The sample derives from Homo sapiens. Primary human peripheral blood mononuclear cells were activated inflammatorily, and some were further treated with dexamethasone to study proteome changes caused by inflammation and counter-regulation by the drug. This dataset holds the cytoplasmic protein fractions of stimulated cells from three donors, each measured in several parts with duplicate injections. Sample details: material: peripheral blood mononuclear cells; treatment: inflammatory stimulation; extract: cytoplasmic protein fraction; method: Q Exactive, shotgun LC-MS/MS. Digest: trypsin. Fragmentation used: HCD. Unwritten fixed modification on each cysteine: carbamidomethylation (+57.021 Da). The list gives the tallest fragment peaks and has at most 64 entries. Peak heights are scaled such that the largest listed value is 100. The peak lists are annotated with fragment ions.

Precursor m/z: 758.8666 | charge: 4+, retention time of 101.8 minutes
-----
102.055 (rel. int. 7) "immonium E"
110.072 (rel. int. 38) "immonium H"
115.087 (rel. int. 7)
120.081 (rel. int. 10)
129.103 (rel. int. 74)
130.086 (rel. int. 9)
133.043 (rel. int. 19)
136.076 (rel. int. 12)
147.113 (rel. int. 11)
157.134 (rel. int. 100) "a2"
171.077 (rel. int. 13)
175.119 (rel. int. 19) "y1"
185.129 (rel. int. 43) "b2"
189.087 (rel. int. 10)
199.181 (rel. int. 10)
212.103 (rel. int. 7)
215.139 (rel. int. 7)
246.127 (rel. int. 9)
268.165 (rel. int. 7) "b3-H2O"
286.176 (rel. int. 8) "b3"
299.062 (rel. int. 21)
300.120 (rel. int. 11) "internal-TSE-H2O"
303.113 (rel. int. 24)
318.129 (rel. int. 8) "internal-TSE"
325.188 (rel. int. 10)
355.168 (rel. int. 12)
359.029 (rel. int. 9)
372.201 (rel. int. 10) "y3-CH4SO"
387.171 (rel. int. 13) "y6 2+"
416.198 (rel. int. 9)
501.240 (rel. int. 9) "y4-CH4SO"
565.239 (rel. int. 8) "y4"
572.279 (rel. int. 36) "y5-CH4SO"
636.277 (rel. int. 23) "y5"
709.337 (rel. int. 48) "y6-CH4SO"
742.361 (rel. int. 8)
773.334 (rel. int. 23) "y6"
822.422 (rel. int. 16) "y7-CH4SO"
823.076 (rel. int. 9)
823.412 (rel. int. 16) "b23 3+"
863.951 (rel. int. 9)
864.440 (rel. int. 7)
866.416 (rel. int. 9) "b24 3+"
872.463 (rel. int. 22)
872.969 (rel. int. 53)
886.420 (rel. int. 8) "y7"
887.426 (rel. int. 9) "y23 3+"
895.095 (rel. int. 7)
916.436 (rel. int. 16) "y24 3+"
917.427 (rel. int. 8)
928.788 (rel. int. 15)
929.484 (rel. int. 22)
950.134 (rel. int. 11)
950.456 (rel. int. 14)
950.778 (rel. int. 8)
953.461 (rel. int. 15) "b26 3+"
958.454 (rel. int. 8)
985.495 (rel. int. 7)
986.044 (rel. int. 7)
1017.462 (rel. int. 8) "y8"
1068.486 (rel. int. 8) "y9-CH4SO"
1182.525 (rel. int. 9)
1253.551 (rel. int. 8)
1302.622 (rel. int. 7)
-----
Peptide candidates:
1) ALTSELANARDESKKTANDMIHAENM[+15.9949]R (prob. 90%)
PTMs: oxidation on M26 | Elemental formula: C122H206N40O46S2 | Calculated mass: 3031.4451 Da | Precursor error: -2.6 ppm | Share of listed intensity explained: 50% | Backbone bonds with an ion: 10 of 26 | From protein: Moesin (MSN, P26038) | Residues: 524-550 | Organism: Homo sapiens | Order taken from the database: A1-L2, E5-D19, N25-M26